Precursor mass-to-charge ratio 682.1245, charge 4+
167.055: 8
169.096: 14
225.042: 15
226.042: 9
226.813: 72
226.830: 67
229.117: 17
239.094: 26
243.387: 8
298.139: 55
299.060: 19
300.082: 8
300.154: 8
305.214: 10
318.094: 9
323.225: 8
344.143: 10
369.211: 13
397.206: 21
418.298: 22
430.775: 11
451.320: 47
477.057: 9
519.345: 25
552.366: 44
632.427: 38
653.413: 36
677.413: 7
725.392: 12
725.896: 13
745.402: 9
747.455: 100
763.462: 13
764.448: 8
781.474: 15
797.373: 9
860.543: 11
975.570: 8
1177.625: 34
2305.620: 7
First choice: [TMTpro]-LTIDLDSDVPAEVSGQQTTK[TMTpro], probability 99%
Modifications: a TMTpro tag on the N-terminus and a TMTpro tag on K20
Monoisotopic mass: 2724.4679 Da
Mass error: +0.4 ppm
Intensity explained: 66%
Bond coverage: 12 of 19
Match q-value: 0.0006
Source protein: Type I restriction enzyme endonuclease subunit (hsdR, Q6MH63)
Position in protein: 964-983
Observed mass: 2724.469 Da
Order taken from the database: S7-D8, P10-Q16
Fragment assignments:
451.320	y1
552.366	y2
653.413	y3
781.474	y4
725.392	y11(2+)
418.298	b1
519.345	b2
632.427	b3
747.455	b4
860.543	b5
975.570	b6
1177.625	b8
763.462	y4-18
764.448	y4-17
169.096	PA internal
229.117	ID internal
298.139	PAE internal
300.082	DSD-18 internal
300.154	AEV internal
318.094	DSD internal
344.143	DLD internal
397.206	VPAE internal
305.214	whole tag
725.896	y11(2+) iso1

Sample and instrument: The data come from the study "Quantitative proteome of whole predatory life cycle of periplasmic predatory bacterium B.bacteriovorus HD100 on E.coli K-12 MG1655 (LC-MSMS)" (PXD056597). Sample: Bdellovibrio bacteriovorus HD100. Conditions of this sample: strain: HD100 and K-12 MG1655; material: cell pellet; genotype: wild type; medium: Ca/HEPES buffer. Cleaved with trypsin. Instrument = Orbitrap Fusion Lumos.